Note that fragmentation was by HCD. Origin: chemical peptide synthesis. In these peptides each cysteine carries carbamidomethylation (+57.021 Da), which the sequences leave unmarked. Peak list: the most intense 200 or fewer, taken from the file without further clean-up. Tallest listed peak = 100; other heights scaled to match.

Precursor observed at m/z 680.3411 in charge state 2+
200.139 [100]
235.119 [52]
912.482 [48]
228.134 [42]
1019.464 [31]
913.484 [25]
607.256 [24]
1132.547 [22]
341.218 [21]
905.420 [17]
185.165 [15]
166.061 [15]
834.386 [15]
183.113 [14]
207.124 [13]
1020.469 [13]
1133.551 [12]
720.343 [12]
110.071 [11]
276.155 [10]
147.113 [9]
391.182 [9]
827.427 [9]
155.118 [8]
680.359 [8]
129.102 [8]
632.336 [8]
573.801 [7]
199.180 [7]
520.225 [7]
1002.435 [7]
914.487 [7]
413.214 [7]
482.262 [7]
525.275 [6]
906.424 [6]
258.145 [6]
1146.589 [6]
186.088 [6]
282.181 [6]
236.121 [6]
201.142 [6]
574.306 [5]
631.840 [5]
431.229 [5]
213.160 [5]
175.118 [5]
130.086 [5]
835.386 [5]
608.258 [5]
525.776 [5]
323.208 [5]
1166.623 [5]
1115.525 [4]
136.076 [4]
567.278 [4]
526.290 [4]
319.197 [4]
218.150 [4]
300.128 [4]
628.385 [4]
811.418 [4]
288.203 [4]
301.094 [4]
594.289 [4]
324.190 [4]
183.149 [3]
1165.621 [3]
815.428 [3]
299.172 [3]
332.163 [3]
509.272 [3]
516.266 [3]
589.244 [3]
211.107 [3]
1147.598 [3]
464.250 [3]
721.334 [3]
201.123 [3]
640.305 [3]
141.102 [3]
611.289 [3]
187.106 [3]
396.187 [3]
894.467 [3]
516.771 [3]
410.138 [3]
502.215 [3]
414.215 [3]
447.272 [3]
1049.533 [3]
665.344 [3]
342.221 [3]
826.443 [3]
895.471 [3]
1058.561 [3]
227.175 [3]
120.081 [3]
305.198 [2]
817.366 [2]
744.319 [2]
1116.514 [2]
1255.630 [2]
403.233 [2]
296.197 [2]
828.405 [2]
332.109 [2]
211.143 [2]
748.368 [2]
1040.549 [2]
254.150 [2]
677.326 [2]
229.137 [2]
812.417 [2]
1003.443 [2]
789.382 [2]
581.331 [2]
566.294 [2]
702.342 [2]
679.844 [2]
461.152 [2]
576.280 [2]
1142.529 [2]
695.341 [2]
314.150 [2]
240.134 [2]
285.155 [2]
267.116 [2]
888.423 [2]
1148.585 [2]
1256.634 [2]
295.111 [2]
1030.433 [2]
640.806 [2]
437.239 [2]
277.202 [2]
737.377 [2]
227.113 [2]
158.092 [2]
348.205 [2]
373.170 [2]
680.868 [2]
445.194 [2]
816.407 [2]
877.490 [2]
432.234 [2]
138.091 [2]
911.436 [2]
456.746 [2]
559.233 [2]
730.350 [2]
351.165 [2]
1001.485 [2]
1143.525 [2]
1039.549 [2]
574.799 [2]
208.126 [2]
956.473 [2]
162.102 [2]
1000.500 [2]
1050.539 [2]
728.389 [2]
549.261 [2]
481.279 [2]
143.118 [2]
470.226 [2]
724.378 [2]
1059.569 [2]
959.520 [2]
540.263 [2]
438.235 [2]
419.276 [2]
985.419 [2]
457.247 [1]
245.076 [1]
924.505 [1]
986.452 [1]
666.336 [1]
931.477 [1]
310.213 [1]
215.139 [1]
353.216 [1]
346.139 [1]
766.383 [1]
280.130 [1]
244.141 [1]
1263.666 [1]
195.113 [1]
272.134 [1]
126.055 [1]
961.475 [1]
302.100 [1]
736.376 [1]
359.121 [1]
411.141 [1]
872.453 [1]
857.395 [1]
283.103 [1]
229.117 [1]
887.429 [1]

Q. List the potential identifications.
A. NLLNANLSEDEK
P(correct): 99%

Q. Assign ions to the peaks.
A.
m/z 200.139: a2
m/z 228.134: b2
m/z 1019.464: y9
m/z 607.256: y5
m/z 1132.547: y10
m/z 341.218: b3
m/z 905.420: y8
m/z 834.386: y7
m/z 183.113: LS-H2O internal
m/z 1020.469: y9 M+1
m/z 1133.551: y10 M+1
m/z 720.343: y6
m/z 276.155: y2
m/z 147.113: y1
m/z 391.182: y3
m/z 129.102: y1-H2O
m/z 199.180: LL-CO internal
m/z 520.225: y4
m/z 1002.435: y9-NH3
m/z 413.214: LNAN internal
m/z 906.424: y8 M+1
m/z 258.145: y2-H2O
m/z 186.088: NA internal
m/z 201.142: a2 M+1
m/z 130.086: y1-NH3
m/z 835.386: y7 M+1
m/z 608.258: y5 M+1
m/z 323.208: b3-H2O
m/z 1115.525: y10-NH3
m/z 300.128: NAN internal
m/z 324.190: b3-NH3
m/z 299.172: LNA internal
m/z 509.272: b5-NH3
m/z 589.244: y5-H2O
m/z 211.107: b2-NH3
m/z 201.123: LS internal
m/z 502.215: y4-H2O
m/z 414.215: LNAN internal M+1
m/z 342.221: b3 M+1
m/z 227.175: LL internal
m/z 332.109: SED internal
m/z 229.137: b2 M+1
m/z 1003.443: y9-NH3 M+1
m/z 461.152: SEDE internal
m/z 158.092: NA-CO internal
m/z 373.170: y3-H2O
m/z 445.194: LSED internal
m/z 438.235: b4-NH3
m/z 245.076: ED internal
Probably co-isolated: VLPHPSFVYTAK [z=2] - b2 213.160, y2 218.150, b3 310.213, y3 319.197, b4 447.272, y4 482.262, y5 581.331, y7 815.428, b8 877.490, y8 912.482, b9 1040.549, y10 1146.589